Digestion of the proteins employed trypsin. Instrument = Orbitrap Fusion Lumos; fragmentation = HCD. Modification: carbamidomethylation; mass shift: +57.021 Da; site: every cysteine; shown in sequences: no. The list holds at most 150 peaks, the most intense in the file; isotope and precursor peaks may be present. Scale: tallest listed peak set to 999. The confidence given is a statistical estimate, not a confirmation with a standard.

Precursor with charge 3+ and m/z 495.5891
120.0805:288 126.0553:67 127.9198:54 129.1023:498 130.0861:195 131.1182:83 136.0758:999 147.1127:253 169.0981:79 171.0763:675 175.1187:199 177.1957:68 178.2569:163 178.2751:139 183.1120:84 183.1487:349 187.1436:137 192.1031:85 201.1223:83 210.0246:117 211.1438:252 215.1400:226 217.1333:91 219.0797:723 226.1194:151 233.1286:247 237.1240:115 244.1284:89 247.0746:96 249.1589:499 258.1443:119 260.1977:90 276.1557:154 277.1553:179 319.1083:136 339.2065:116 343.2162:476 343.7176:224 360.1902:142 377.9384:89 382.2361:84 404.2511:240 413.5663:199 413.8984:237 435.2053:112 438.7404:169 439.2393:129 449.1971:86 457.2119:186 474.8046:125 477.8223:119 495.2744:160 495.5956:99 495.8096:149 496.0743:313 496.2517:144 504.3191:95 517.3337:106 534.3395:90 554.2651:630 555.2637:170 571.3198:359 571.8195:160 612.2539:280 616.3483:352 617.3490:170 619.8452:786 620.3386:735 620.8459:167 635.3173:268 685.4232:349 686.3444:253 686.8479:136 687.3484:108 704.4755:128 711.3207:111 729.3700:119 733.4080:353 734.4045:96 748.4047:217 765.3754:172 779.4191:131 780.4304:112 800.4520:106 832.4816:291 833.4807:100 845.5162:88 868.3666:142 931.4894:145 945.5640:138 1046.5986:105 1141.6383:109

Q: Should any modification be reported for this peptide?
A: Negative.

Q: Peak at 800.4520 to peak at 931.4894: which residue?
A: Taking the difference yields 131.0374, in agreement with methionine (M), residue mass 131.0405.

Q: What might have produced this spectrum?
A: DMPPLMDPALKEK - secure, 99%

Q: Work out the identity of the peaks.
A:
ion	m/z
y(1)	147.1127
y(2)	276.1557
y(3)	404.2511
y(4)	517.3337
y(6)	685.4232
y(6)(2+)	343.2162
y(7)	800.4520
y(8)	931.4894
y(10)	1141.6383
y(10)(2+)	571.3198
y(11)(2+)	619.8452
y(11)(3+)	413.5663
b(2)	247.0746
b(5)	554.2651
y(1)-H2O	129.1023
y(1)-NH3	130.0861
y(2)-H2O	258.1443
a(2)	219.0797
internal MPPL	439.2393
internal PLMD	457.2119
y(6)(2+)+i	343.7176
y(11)(3+)+i	413.8984
b(5)+i	555.2637
y(10)(2+)+i	571.8195